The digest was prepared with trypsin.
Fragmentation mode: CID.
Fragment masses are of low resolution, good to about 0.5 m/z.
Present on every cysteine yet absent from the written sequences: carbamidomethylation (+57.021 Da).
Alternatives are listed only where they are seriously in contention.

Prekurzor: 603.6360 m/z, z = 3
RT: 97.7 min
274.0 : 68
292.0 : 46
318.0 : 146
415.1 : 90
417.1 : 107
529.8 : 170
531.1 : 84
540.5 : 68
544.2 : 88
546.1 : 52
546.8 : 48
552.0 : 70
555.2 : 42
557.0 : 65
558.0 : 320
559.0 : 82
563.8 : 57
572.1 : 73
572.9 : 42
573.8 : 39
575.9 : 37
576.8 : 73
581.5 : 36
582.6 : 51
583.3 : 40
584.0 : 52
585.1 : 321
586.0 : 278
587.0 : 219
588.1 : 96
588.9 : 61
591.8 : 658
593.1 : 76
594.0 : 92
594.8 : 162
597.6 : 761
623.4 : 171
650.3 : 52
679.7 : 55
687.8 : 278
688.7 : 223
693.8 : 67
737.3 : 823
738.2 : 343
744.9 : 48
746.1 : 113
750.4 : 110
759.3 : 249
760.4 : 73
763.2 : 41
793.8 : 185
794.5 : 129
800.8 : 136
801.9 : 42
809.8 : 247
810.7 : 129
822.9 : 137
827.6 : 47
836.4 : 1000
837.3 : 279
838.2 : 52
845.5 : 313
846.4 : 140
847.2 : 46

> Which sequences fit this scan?
  FGIVEALMTTVHSMTAT (prob. 0.99)

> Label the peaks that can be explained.
y3 292.0 | b3 318.0 | b4 417.1 | y10(2+) 540.5 | y7 or y14(2+) 746.1 | b14-H2O(2+) 750.4 | b14(2+) 759.3 | b15(2+) 809.8 | b16-H2O(2+) 836.4 | b16(2+) 845.5

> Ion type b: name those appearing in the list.
b3, b4, b14, b15 and b16.

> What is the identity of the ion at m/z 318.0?
The peak at m/z 318.0 comes from b3, that is, the first 3 residues (FGI), charge 1+.